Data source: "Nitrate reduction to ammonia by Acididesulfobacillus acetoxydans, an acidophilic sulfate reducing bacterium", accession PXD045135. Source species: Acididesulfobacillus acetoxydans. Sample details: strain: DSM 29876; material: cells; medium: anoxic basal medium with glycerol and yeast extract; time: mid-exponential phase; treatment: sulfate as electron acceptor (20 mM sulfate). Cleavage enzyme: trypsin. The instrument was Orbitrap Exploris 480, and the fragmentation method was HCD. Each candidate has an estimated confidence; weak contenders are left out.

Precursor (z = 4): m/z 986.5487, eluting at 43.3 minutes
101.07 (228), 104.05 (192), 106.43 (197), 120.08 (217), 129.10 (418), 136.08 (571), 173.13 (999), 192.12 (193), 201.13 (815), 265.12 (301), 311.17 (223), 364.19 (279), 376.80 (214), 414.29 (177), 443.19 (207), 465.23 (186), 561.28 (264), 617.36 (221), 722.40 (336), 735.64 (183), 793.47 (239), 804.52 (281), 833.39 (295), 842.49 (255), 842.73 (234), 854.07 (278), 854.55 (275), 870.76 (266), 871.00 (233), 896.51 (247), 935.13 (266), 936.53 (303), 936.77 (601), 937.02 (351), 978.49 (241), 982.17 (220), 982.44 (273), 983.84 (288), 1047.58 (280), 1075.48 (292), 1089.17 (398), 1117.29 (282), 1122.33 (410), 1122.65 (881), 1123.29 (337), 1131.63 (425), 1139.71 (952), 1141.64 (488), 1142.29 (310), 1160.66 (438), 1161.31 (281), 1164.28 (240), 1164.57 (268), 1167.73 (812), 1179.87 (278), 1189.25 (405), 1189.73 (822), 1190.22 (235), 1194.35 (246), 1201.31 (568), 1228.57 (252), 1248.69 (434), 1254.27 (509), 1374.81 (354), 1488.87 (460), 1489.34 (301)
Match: TVYTGGPQYDINQEVTTLQQVIAKKPAGILVTAINAK
Match confidence: 0.90
Alternatives: -
Modified residues: none
Molecular formula: C177H292N46O55
Calculated mass: 3942.1466 Da
Precursor mass error: +4.8 ppm
Share of listed intensity explained: 35%
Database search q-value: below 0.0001
Source protein: Monosaccharide ABC transporter substrate-binding protein, CUT2 (DEACI_1451, A0A8S0W2M5)
Residues: 80-116
Neutral mass: 3942.166 Da
Residues whose order the peaks leave open: T1-V2, G5-Y9, D10-I11, N12-E14, T17-Q20, I22-K25, P26-A27, G28-V31, T32-K37
What each peak is: 101.07 immonium Q, 129.10 y(1)-H2O, 136.08 immonium Y, 173.13 a(2), 201.13 b(2), 364.19 b(3), 465.23 b(4), 561.28 b(6)-H2O, 617.36 y(6), 804.52 y(16)^2, 854.07 y(17)^2, 982.17 b(27)^3, 1089.17 y(21)^2, 1139.71 y(22)^2, 1167.73 y(12), 1189.25 y(23)^2, 1374.81 y(26)^2, 1488.87 y(28)^2